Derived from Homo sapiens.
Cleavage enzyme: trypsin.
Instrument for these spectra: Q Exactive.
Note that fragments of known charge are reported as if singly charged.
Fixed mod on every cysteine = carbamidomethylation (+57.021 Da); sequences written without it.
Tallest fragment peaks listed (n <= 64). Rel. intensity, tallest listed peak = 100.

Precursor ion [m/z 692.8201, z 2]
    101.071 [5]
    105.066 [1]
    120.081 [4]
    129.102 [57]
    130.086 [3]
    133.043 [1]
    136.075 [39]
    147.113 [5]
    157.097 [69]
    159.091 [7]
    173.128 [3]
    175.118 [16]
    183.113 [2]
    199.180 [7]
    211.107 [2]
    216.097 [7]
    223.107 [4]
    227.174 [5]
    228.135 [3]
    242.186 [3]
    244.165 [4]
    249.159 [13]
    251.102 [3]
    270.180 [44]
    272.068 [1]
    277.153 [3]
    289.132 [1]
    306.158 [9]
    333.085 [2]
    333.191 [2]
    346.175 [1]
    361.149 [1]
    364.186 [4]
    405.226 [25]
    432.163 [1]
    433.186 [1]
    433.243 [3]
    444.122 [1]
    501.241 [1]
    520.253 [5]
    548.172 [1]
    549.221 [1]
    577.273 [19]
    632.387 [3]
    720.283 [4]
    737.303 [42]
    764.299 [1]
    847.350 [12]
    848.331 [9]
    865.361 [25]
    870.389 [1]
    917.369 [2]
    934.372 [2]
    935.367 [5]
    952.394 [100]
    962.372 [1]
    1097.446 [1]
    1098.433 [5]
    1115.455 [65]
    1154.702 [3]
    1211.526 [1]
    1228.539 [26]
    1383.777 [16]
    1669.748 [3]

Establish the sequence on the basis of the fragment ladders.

The precursor ion (m/z 692.8201, charge 2+) has a neutral mass of 1383.626 Da.

y series read C-terminus first; origin at water plus a proton (19.018):
y1 175.118: +156.100 = R
y2 306.158: +131.040 = M
y3 405.226: +99.068 = V
y4 520.253: +115.027 = D
y5 577.273: +57.020 = G
y6 737.303: +160.030 = C(+57.02)
y7 865.361: +128.058 = Q
y8 952.394: +87.033 = S
y9 1115.455: +163.061 = Y
y10 1228.539: +113.084 = L/I
From the last y ion up to MH+: 156.09 = a gap that may be R, or G + V (this step gives no order)

b series read N-terminus first; origin at a proton (1.007):
b 157.097: +156.090 = a gap that may be R, or G + V (this step gives no order)
b 270.180: +113.083 = L/I
b 433.243: +163.063 = Y

These steps get as far as <gap 156.090>LYSQCGDVMR, leaving the gaps open. Read L as L or I.

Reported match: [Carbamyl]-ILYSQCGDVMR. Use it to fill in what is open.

[Carbamyl]-I weighs 156.090, for the gap of 156.090.
Peptide mass: 1383.628 Da (calculated).

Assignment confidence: 85%
Explained peaks: 101.07 -> imm(Q) | 129.10 -> a1 | 133.04 -> imm(C(cam)) | 136.08 -> imm(Y) | 157.10 -> b1 | 175.12 -> y1 | 216.10 -> internal SQ | 223.11 -> internal YS-CO | 242.19 -> a2 | 249.16 -> internal LY-CO | 251.10 -> internal YS | 270.18 -> b2 | 277.15 -> internal LY | 289.13 -> y2-NH3 | 306.16 -> y2 | 333.09 -> internal CGD | 346.18 -> internal LYS-H2O | 364.19 -> internal LYS | 405.23 -> y3 | 433.19 -> y7++ | 433.24 -> b3 | 520.25 -> y4 | 549.22 -> y9-H2O++ | 577.27 -> y5 | 720.28 -> y6-NH3 | 737.30 -> y6 | 847.35 -> y7-H2O | 848.33 -> y7-NH3 | 865.36 -> y7 | 935.37 -> y8-NH3 | 952.39 -> y8 | 1097.45 -> y9-H2O | 1098.43 -> y9-NH3 | 1115.46 -> y9 | 1228.54 -> y10